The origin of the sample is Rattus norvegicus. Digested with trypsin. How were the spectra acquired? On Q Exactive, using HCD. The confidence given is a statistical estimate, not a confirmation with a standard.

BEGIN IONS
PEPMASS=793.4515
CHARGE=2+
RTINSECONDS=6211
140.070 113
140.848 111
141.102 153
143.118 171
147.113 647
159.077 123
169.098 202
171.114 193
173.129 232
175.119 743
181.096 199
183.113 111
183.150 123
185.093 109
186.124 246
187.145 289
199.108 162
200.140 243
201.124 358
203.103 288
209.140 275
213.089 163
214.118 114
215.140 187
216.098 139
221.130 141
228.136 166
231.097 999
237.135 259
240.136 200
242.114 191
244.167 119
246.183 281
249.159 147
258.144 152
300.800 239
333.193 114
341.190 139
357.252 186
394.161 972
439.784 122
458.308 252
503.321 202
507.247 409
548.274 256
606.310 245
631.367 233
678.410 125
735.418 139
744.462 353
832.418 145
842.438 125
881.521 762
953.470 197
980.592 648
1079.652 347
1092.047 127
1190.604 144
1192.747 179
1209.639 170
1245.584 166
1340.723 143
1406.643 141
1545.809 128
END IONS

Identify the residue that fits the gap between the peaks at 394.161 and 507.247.
The residue matching the gap of 113.086 is leucine or isoleucine (L/I), residue mass 113.084.

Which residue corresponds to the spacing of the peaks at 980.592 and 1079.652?
The separation is 99.060, consistent with valine (V) at residue mass 99.068.

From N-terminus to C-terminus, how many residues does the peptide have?
14 residues.

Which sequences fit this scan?
TEYLVVHLQGSLVK, high, 99%

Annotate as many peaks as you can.
y1 (147.11) | y2 (246.18) | y5 (503.32) | y6 (631.37) | y7 (744.46) | y8 (881.52) | y9 (980.59) | y10 (1079.65) | y11 (1192.75) | y12^2+ (678.41) | b2 (231.10) | b3 (394.16) | b4 (507.25) | b5 (606.31) | b7 (842.44) | b12 (1340.72) | b2-H2O (213.09) | b11-H2O (1209.64) | a2 (203.10) | internal-SL-CO (173.13) | internal-SL-H2O (183.11) | internal-SL (201.12) | internal-VH-CO (209.14) | internal-VH (237.14) | internal-GSL-H2O (240.14) | internal-GSL (258.14)